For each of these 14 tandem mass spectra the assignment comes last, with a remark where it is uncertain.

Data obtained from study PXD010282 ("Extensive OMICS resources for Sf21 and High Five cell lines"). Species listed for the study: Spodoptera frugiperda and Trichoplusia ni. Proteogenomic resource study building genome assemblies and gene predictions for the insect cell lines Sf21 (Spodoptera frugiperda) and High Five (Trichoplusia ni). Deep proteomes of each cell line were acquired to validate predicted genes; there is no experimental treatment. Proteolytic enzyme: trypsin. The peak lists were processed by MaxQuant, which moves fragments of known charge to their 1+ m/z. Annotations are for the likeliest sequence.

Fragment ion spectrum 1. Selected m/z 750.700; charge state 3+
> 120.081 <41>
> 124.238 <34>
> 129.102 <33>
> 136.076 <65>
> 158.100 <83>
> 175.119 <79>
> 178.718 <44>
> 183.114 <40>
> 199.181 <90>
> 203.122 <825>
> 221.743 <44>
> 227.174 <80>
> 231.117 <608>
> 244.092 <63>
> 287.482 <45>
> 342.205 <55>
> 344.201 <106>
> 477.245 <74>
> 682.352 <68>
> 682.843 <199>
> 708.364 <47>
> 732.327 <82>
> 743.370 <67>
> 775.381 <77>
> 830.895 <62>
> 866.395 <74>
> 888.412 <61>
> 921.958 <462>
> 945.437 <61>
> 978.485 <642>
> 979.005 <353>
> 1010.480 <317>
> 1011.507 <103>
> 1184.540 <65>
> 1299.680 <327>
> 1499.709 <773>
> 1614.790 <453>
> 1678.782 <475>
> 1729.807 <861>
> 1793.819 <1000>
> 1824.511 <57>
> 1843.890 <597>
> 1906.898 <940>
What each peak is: y16 1793.819, y17 1906.898, y16-CH4SO 1729.807, a2 203.122, b2 231.117, y15 1678.782, y15-CH4SO 1614.790, y12-CH4SO 1299.680, y18 2+ 1010.480, b3 344.201, IL-CO internal 199.181, IL internal 227.174, y1 175.119, y14 2+ 775.381, y12 2+ 682.352, y15-H2O 2+ 830.895, y16-H2O 2+ 888.412, y17-NH3 2+ 945.437, ILD internal 342.205
Candidates: {"MVILDEADSM(+15.99)TEGAQQALRR": "high"}
Theoretical neutral mass: 2249.0780 Da
Protein match: Replication factor C subunit 2 (LOC113500325, A0A7E5W8B9)
Taxon: Trichoplusia ni
Residues whose order the peaks leave open: M1-V2, A7-D8, S9-R19

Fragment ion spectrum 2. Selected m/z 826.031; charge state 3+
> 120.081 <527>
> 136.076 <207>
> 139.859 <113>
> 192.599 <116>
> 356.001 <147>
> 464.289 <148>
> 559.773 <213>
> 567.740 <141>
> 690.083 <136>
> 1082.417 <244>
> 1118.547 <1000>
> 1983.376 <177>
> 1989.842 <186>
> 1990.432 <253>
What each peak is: y10 1118.547, imm(F) 120.081, b9 1082.417, y10 2+ 559.773, imm(Y) 136.076, y4 464.289
Candidates: {"TPC(+57.02)C(+57.02)TALYDFEPENQGELGFK": "low"}

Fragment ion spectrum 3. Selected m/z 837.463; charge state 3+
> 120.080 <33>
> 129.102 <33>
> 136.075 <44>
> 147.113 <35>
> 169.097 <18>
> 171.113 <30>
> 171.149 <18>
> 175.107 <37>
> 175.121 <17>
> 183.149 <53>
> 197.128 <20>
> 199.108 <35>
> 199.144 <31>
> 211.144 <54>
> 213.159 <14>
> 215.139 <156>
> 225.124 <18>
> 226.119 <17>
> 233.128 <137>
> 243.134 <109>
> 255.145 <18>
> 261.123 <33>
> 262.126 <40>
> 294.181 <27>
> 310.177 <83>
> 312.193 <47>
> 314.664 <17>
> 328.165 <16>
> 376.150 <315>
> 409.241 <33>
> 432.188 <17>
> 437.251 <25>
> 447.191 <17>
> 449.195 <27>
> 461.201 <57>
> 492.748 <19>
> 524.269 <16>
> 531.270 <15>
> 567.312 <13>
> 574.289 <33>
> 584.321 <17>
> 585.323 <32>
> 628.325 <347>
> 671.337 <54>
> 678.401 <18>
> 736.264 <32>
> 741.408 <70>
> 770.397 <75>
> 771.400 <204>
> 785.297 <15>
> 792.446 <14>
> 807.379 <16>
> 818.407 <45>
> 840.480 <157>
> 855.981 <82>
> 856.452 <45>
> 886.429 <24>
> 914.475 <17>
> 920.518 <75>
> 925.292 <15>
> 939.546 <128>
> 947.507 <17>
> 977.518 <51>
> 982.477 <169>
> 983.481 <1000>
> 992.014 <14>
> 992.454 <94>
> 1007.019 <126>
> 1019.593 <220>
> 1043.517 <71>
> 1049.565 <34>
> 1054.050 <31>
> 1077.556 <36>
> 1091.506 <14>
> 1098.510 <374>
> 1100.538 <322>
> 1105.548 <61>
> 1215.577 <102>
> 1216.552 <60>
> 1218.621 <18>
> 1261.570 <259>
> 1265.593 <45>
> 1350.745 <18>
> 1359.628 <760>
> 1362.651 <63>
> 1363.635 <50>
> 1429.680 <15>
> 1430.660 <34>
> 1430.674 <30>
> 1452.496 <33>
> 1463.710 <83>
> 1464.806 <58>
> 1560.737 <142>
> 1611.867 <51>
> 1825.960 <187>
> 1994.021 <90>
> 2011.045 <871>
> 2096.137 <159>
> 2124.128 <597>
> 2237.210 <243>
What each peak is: b19 2011.045, b20 2124.128, b21 2237.210, b10 1019.593, b17 1825.960, a20 2096.137, b19-NH3 1994.021, b16 2+ 855.981, b9 920.518, b14 1464.806, b15 1611.867, b18 2+ 977.518, y2 175.107, imm(F) 120.080, b20-NH3 2+ 1054.050, VPP internal 294.181, b2-NH3 169.097, b13 1350.745, b7 678.401, GPA internal 226.119, PLNLE internal 567.312
Candidates: {"KGPAPLNLEVPPHNFVDQGILVVG": "very high"}
Theoretical neutral mass: 2509.3693 Da
Protein match: Cytochrome b-c1 complex subunit Rieske, mitochondrial (LOC113493136, A0A7E5VEM5)
Taxon: Trichoplusia ni
Residues whose order the peaks leave open: K1-N7, L8-E9, P11-H13, V23-G24

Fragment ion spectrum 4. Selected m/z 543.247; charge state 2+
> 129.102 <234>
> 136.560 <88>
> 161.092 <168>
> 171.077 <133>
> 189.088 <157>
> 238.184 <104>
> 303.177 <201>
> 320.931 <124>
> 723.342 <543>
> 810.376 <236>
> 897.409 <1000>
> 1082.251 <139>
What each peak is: y8 897.409, y6 723.342, y7 810.376, a2 161.092, b2 189.088, b2-H2O 171.077
Candidates: {"STSSSSTSWR": "high"}
Theoretical neutral mass: 1084.4785 Da
Residues whose order the peaks leave open: S1-T2, S5-R10

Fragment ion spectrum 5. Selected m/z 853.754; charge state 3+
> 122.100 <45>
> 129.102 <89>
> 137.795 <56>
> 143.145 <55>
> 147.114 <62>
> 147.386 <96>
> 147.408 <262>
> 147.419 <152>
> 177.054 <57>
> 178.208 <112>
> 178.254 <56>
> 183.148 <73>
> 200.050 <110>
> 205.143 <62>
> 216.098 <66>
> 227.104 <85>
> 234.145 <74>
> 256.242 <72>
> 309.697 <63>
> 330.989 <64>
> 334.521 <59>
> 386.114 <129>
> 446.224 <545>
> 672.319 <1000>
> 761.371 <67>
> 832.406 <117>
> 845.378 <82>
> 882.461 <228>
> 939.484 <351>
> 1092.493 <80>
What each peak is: y6 672.319, y4 446.224, y9 939.484, y8 882.461, y1-H2O 129.102, PE internal 227.104, b9 1092.493, y2 234.145, SQ internal 216.098, y1 147.114
Candidates: {"LTKFENDEDTVSQLGPIPEPDSK": "high"}
Theoretical neutral mass: 2558.2388 Da
Protein match: Uncharacterized protein LOC113493835 (LOC113493835, A0A7E5VHI4)
Taxon: Trichoplusia ni
Residues whose order the peaks leave open: L1-D9, T10-L14, P16-I17, P18-E19, P20-D21

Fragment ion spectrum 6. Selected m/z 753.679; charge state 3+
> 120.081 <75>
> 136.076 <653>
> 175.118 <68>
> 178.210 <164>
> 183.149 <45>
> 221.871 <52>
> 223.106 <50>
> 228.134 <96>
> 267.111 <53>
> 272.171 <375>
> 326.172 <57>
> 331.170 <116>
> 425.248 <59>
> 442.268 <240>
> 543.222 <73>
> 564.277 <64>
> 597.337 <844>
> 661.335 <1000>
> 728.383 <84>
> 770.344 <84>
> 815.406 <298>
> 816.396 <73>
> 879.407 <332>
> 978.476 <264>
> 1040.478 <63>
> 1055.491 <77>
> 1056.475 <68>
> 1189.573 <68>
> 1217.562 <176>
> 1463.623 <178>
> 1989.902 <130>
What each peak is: y5 661.335, y5-CH4SO 597.337, imm(Y) 136.076, y7 879.407, y7-CH4SO 815.406, y8-CH4SO 978.476, b10 1217.562, y5 2+ 331.170, b2 228.134, b6 770.344, imm(F) 120.081, EFEH internal 543.222, y1 175.118, y4 564.277
Candidates: {"VQEFEHINGYYSMPEM(+15.99)IR": "high"}
Theoretical neutral mass: 2258.0136 Da
Residues whose order the peaks leave open: V1-Q2, E3-H6, I7-Y10, S12-M13, E15-I17

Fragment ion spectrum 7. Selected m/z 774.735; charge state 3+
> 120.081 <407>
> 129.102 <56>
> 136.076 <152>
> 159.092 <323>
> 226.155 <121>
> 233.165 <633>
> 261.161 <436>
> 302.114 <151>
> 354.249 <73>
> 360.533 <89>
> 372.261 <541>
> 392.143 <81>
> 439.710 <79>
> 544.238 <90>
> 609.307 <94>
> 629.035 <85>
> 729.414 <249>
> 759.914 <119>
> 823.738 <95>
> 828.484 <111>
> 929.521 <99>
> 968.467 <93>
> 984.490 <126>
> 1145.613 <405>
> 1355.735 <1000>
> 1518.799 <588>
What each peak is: y12 1355.735, a2 233.165, y13 1518.799, y3 372.261, b2 261.161, imm(F) 120.081, y10 1145.613, imm(W) 159.092, y6 729.414, imm(Y) 136.076, DW internal 302.114, PK internal 226.155, y13 2+ 759.914, y7 828.484, y8 929.521, EDWI internal 544.238, FED internal 392.143, y3-H2O 354.249, y1-H2O 129.102
Candidates: {"LFEDWIYPLSETVLEDPKK": "high"}
Theoretical neutral mass: 2321.1831 Da
Protein match: RRP12-like protein (LOC113502798, A0A7E5WHR7)
Taxon: Trichoplusia ni
Residues whose order the peaks leave open: L1-F2, E3-I6, P8-L9, S10-E11, L14-D16, P17-K19

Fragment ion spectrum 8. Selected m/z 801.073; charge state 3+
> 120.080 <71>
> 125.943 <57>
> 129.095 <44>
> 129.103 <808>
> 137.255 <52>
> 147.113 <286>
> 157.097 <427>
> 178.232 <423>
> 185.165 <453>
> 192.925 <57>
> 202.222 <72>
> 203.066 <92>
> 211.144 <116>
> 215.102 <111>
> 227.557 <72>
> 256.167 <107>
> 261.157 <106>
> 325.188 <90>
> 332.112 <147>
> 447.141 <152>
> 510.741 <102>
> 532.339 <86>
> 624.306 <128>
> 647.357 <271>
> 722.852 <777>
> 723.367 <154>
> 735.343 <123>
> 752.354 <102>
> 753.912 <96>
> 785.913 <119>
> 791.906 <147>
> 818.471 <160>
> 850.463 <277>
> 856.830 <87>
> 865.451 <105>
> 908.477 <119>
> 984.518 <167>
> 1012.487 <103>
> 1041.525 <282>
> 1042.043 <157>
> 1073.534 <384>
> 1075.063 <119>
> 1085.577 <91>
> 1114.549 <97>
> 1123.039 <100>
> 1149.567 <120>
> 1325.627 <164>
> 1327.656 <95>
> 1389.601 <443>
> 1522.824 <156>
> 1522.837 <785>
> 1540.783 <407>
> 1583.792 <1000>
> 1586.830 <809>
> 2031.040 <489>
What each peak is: y13 1586.830, a2 129.103, y13-CH4SO 1522.837, y17 2031.040, b2 157.097, y18 2+ 1073.534, y1 147.113, y18-CH4SO 2+ 1041.525, y14 2+ 850.463, DSE internal 332.112, y9 1149.567, b3 256.167, y2 261.157, y19-NH3 2+ 1114.549, y9-CH4SO 1085.577, PLN internal 325.188
Candidates: {"GVVDSEDLPLNISREM(+15.99)LQQNK": "high"}
Theoretical neutral mass: 2400.1955 Da
Residues whose order the peaks leave open: G1-V2, S5-D7, P9-I12, S13-Q19

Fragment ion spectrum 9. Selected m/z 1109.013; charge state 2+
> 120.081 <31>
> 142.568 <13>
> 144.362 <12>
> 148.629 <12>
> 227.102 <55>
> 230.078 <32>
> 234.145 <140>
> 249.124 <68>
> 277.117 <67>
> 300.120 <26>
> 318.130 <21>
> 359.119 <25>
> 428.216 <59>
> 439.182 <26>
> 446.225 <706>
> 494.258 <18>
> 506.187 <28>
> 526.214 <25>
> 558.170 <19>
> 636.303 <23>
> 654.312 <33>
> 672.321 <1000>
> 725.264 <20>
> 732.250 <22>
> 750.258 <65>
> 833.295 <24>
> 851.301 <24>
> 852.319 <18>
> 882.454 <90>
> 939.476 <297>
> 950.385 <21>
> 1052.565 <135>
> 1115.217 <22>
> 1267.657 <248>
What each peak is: y6 672.321, y4 446.225, y9 939.476, y12 1267.657, y2 234.145, y10 1052.565, y8 882.454, a2 249.124, b2 277.117, b6 750.258, y4-H2O 428.216, PE internal 227.102, y6-H2O 654.312, ND internal 230.078, imm(F) 120.081, b4 506.187, PEPD internal 439.182, PDS internal 300.120, PEPDS internal 526.214, END internal 359.119, b7 851.301, b7-H2O 833.295, b6-H2O 732.250, b8 950.385
Candidates: {"FENDEDTVSQLGPIPEPDSK": "very high"}
Theoretical neutral mass: 2216.0121 Da
Protein match: Uncharacterized protein LOC113493835 (LOC113493835, A0A7E5VHI4)
Taxon: Trichoplusia ni
Residues whose order the peaks leave open: F1-E2, N3-D4, E5-D6, S9-Q10, P13-I14, P15-E16, P17-D18, S19-K20

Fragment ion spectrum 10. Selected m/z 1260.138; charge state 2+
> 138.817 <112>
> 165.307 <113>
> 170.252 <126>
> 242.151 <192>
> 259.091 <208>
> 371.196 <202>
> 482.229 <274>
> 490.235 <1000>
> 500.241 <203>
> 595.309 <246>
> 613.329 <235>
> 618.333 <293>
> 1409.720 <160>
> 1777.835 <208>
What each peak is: y4 490.235, y5 618.333, b4-H2O 482.229, b5-H2O 595.309, b5 613.329, b2 259.091, b4 500.241, ELQ internal 371.196, LQ internal 242.151
Candidates: {"EELQLLQEQGSYVGEVVKPMDK": "low"}

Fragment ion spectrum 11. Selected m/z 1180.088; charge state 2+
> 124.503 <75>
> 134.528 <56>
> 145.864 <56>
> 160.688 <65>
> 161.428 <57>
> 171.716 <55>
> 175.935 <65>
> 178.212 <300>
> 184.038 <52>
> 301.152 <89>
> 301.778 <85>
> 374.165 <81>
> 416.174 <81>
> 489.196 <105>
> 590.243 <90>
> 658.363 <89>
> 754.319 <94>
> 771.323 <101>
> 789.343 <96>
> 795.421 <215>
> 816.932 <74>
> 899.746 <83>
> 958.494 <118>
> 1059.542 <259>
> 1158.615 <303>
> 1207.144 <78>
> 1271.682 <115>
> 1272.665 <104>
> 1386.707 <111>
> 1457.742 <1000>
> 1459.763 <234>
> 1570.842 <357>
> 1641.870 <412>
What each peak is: y12 1457.742, y14 1641.870, y13 1570.842, y9 1158.615, y8 1059.542, y6 795.421, y7 958.494, y10 1271.682, y11 1386.707, b6 489.196, b9-H2O 771.323, b9 789.343, b7 590.243, y5 658.363, TQA internal 301.152, b5 374.165, ADTQ internal 416.174
Candidates: {"SGSAADTQAIADIVTYHLNFHK": "very high"}
Theoretical neutral mass: 2358.1604 Da
Residues whose order the peaks leave open: S1-A5, L18-K22

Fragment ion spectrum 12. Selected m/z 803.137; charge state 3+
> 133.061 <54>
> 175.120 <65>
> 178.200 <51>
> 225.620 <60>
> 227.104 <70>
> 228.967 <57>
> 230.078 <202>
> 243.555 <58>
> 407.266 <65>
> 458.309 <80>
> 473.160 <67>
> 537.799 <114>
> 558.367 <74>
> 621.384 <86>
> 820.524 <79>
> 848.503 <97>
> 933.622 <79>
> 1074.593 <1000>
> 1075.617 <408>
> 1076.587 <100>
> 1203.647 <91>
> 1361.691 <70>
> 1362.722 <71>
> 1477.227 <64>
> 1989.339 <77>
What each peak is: y9 1074.593, y9 2+ 537.799, y7 848.503, y10 1203.647, y5 621.384, y4 458.309, b8 820.524, b9 933.622, b11-H2O 2+ 558.367, y12 1361.691, EP internal 227.104, y1 175.120, PPLV internal 407.266
Candidates: {"KLAPPLVTLLSAEPEVQYVALR": "high"}
Theoretical neutral mass: 2406.3886 Da
Residues whose order the peaks leave open: K1-T8, S11-A12, P14-E15, V16-Q17, V19-L21

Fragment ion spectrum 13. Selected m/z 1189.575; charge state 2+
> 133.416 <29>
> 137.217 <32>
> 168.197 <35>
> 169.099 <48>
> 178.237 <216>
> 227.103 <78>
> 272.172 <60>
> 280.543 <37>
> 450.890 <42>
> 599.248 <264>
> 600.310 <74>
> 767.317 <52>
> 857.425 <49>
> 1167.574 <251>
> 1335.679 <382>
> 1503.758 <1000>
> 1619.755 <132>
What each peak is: y16 1503.758, y14 1335.679, PEWAD internal 599.248, y12 1167.574, PE internal 227.103, y5 600.310, y2 272.172, y8 857.425, PA internal 169.099
Candidates: {"LYPEWADPAPAPAAAAADAQEPR": "high"}
Theoretical neutral mass: 2377.1339 Da
Protein match: Glycogen debranching enzyme (LOC113495376, A0A7E5VNL0)
Taxon: Trichoplusia ni
Residues whose order the peaks leave open: L1-D7, P8-A9, P10-A11, P12-A15, A16-D18, A19-E21, P22-R23

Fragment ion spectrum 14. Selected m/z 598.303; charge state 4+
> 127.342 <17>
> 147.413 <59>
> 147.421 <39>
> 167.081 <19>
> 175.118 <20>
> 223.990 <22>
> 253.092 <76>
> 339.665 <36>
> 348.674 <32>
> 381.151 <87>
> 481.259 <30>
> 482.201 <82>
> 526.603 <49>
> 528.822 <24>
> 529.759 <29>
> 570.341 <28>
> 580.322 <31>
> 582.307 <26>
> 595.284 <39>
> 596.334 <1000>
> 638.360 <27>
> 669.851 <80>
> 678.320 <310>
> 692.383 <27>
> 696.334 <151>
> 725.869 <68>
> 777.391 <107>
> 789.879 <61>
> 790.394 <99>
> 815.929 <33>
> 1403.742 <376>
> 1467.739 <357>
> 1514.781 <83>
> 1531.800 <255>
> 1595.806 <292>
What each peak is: y11 2+ 596.334, y13-CH4SO 1403.742, y13 1467.739, b6-H2O 678.320, y14 1595.806, y14-CH4SO 1531.800, b6 696.334, b7-H2O 777.391, b3 381.151, b4 482.201, y12 2+ 669.851, b2 253.092, y13-NH3 2+ 725.869, y14-NH3 2+ 789.879, b5 595.284, b6-H2O 2+ 339.665, b6 2+ 348.674, y5 570.341, prec-CH4SO 4+ 582.307, y1 175.118
Candidates: {"DHQTLTVQEM(+15.99)PERAPAGQLPR": "very high"}
Theoretical neutral mass: 2389.1808 Da
Residues whose order the peaks leave open: D1-H2, P11-A16, G17-P20